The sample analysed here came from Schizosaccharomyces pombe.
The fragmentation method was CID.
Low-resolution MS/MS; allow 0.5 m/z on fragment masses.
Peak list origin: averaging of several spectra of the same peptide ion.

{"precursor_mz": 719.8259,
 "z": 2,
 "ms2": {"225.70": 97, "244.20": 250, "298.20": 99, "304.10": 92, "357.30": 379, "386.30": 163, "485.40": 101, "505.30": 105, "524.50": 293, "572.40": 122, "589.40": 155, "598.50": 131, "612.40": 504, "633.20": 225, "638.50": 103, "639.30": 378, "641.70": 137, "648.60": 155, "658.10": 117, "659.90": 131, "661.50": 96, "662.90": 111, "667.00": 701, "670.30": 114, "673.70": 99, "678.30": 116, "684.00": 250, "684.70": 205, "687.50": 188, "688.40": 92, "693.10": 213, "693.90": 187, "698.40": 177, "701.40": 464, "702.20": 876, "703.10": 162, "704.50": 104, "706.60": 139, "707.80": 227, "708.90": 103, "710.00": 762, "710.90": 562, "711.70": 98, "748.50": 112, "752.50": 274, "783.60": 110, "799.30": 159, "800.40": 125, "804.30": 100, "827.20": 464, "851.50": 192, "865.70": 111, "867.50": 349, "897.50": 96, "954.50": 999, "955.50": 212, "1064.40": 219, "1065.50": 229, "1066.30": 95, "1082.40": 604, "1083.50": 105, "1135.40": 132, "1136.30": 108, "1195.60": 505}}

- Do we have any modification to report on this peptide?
  No modification to report.

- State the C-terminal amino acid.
  Arginine, i.e. R.

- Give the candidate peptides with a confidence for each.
  NELQSDLDGYER
Chance of being right: 99%

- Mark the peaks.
  244.20 b2
357.30 b3
485.40 b4
572.40 b5
598.50 y10++
639.30 y5
662.90 y11++
670.30 b6-NH3
687.50 b6
688.40 b6 isotope
752.50 y6
867.50 y7
897.50 b8-H2O
954.50 y8
1065.50 y9-NH3
1066.30 y9-NH3 isotope
1082.40 y9
1083.50 y9 isotope
1195.60 y10

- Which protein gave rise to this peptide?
  RNA polymerase I-specific transcription initiation factor RRN9 homolog (acr1, Q10204), residues 73 to 84.

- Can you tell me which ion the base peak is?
  The ion at m/z 954.50 is y8, corresponding to the last 8 residues (SDLDGYER), charge 1+.

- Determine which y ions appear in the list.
  y5, y6, y7, y8, y9, y10 and y11.